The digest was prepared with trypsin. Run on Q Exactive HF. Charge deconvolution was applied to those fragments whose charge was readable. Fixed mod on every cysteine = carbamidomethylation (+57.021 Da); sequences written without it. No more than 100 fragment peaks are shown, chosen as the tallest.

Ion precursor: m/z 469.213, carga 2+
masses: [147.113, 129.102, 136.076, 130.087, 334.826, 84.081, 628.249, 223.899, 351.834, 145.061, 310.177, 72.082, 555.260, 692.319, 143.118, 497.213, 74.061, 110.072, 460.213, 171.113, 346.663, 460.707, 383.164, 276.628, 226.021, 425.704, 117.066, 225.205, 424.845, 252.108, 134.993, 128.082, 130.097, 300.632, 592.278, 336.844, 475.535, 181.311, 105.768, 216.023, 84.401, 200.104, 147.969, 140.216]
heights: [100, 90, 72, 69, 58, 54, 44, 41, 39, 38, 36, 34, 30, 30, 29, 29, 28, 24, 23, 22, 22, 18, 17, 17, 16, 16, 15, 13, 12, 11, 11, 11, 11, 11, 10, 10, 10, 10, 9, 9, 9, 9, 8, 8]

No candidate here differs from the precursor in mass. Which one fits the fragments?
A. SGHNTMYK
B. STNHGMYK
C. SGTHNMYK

SGTHNMYK (C). Matching the b and y ions to the spectrum gives 6 for A, 5 for B and 9 for C.

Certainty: 99%
Marked peaks: y1 147.113, y2 310.177, y4 555.260, y5 692.319, y5^2 346.663, b2 145.061, b4 383.164, b5 497.213, b6 628.249, y1-H2O 129.102, y1-NH3 130.087, a2 117.066, parent-H2O^2 460.213, int(HN) 252.108, imm T 74.061, imm K-NH3 84.081, imm H 110.072, imm Y 136.076